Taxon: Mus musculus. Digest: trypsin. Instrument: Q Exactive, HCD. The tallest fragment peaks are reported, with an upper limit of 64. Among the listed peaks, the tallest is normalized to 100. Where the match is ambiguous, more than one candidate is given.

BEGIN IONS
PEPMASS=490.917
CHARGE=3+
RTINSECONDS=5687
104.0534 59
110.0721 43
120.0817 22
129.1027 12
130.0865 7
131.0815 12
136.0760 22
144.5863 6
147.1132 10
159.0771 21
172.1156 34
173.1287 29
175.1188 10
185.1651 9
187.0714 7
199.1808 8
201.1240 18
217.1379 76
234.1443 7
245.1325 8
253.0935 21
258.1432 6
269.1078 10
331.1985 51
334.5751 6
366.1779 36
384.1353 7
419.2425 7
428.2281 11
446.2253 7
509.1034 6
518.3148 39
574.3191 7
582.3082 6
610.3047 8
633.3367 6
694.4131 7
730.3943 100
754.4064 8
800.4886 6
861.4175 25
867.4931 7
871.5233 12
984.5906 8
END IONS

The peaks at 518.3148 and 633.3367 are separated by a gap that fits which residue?
The observed gap, 115.0219, agrees with the residue mass of aspartate (D), 115.0269.

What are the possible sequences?
MLIDHMPDVMIR
Est. probability: 0.99
Alternatives: none close

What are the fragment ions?
imm. M 104.0534; imm. H 110.0721; y_1 175.1188; a_2 217.1379; b_2 245.1325; int(DH) 253.0935; int(HM) 269.1078; int(IDH) 366.1779; int(DHM) 384.1353; y_3 419.2425; y_4 518.3148; a_5 582.3082; b_5 610.3047; y_5 633.3367; y_6 730.3943; y_7 861.4175
Likely also present: TGESILALLKDPSK, charge 3, m/z 491.29; its peaks: y_1 147.1132; b_2 159.0771; y_2 234.1443; y_3 331.1985; y_4 446.2253; y_5 574.3191; y_7 800.4886; y_8 871.5233